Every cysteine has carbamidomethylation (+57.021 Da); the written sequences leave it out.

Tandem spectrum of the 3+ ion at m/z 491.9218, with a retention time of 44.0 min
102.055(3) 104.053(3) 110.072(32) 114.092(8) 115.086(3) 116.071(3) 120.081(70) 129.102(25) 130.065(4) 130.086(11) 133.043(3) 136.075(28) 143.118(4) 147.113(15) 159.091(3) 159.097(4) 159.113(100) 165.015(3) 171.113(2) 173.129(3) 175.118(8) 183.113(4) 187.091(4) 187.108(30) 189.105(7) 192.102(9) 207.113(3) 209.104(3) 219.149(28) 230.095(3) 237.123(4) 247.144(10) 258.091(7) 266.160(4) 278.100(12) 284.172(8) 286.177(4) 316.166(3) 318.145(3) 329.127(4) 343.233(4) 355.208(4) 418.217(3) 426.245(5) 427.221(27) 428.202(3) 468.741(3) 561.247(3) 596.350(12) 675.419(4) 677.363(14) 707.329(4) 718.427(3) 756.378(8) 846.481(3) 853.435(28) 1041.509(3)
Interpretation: SVVFSTPCAVAAHK - very strong, 99%
Mods: only the fixed ones
Molecular formula: C65H104N18O19S
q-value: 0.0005
Precursor neutral mass: 1472.744 Da
Residues whose order the peaks leave open: S1-V2, S5-T6, A9-V10
Fragment matches:
102.055(3) [unassigned] 104.053(3) [unassigned] 110.072(32) [immonium H] 114.092(8) [unassigned] 115.086(3) [unassigned] 116.071(3) [unassigned] 120.081(70) [immonium F] 129.102(25) [y1-H2O] 130.065(4) [unassigned] 130.086(11) [y1-NH3] 133.043(3) [immonium C(cam)] 136.075(28) [unassigned] 143.118(4) [internal AV-CO] 147.113(15) [y1] 159.091(3) [unassigned] 159.097(4) [unassigned] 159.113(100) [a2] 165.015(3) [unassigned] 171.113(2) [internal AV] 173.129(3) [unassigned] 175.118(8) [unassigned] 183.113(4) [unassigned] 187.091(4) [unassigned] 187.108(30) [b2] 189.105(7) [unassigned] 192.102(9) [unassigned] 207.113(3) [unassigned] 209.104(3) [internal AH] 219.149(28) [internal VF-CO] 230.095(3) [internal PC-CO] 237.123(4) [unassigned] 247.144(10) [internal VF] 258.091(7) [internal PC] 266.160(4) [y2-H2O] 278.100(12) [unassigned] 284.172(8) [y2] 286.177(4) [b3] 316.166(3) [unassigned] 318.145(3) [unassigned] 329.127(4) [internal PCA] 343.233(4) [unassigned] 355.208(4) [y3] 418.217(3) [unassigned] 426.245(5) [y4] 427.221(27) [y8²⁺] 428.202(3) [unassigned] 468.741(3) [y9-H2O²⁺] 561.247(3) [unassigned] 596.350(12) [y6] 675.419(4) [unassigned] 677.363(14) [unassigned] 707.329(4) [unassigned] 718.427(3) [unassigned] 756.378(8) [y7] 846.481(3) [unassigned] 853.435(28) [y8] 1041.509(3) [y10]

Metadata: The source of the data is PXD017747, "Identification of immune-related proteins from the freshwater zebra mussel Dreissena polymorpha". Source species: Dreissena polymorpha. Protease used: trypsin. Acquisition instrument: Q Exactive HF.